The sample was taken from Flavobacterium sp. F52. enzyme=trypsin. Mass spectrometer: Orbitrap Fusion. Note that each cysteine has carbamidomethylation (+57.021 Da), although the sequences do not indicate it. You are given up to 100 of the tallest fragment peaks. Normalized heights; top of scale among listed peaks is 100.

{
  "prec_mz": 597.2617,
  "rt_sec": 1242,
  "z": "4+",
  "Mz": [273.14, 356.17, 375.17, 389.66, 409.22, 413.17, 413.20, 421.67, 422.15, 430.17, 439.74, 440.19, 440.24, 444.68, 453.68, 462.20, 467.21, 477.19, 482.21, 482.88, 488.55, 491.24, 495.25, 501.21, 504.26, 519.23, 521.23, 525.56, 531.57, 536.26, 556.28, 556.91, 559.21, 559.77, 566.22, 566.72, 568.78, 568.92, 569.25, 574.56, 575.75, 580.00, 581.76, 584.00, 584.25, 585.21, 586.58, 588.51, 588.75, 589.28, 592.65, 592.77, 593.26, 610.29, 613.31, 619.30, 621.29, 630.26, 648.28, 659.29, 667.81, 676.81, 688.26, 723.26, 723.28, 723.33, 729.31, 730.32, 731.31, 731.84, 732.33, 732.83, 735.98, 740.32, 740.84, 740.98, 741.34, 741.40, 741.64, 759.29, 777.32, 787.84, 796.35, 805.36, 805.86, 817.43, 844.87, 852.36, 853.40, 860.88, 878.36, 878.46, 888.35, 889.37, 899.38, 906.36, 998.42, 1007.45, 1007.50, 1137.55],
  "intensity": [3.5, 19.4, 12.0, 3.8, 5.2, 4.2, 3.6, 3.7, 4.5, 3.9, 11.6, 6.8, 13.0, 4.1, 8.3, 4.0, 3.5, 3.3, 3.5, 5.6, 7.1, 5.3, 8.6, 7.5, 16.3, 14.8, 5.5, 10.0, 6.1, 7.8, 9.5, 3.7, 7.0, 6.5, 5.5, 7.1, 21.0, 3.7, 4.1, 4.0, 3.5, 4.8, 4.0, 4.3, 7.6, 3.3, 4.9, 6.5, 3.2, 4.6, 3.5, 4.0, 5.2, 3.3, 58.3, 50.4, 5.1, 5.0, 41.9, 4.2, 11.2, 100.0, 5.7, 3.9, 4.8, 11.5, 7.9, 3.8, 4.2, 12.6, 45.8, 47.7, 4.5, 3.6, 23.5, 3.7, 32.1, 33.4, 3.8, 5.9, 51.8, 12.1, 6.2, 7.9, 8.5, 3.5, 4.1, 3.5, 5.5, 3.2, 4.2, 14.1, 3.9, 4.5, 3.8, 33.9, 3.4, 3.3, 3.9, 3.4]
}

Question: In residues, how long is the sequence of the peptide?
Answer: It has 19 residues.

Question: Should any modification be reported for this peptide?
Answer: No, none to report.

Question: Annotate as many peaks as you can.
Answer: 409.22 = y3 | 556.28 = y4 | 613.31 = y5 | 741.40 = y6 | 878.46 = y7 | 439.74 = y7^2 | 1007.50 = y8 | 504.26 = y8^2 | 568.78 = y9^2 | 619.30 = y10^2 | 413.20 = y10^3 | 676.81 = y11^2 | 740.84 = y12^2 | 805.36 = y13^2 | 723.33 = y17^3 | 356.17 = b3 | 519.23 = b4 | 648.28 = b5 | 777.32 = b6 | 906.36 = b7 | 453.68 = b7^2 | 495.25 = y8-H2O^2 | 559.77 = y9-H2O^2 | 610.29 = y10-H2O^2 | 667.81 = y11-H2O^2 | 731.84 = y12-H2O^2 | 732.33 = y12-NH3^2 | 796.35 = y13-H2O^2 | 860.88 = y14-H2O^2 | 630.26 = b5-H2O | 888.35 = b7-H2O | 444.68 = b7-H2O^2 | 566.22 = b9-H2O^2 | 566.72 = b9-NH3^2 | 878.36 = b14-H2O^2 | 491.24 = a4 | 592.77 = prec-H2O^4 | 430.17 = int. HYE | 559.21 = int. HYEE | 440.24 = y7^2 isotope | 732.83 = y12-NH3^2 isotope | 741.34 = y12^2 isotope | 805.86 = y13^2 isotope

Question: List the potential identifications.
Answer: FAHYEEEQDTEEHKGFFSR, probability 99%

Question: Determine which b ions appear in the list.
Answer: b3, b4, b5, b6 and b7.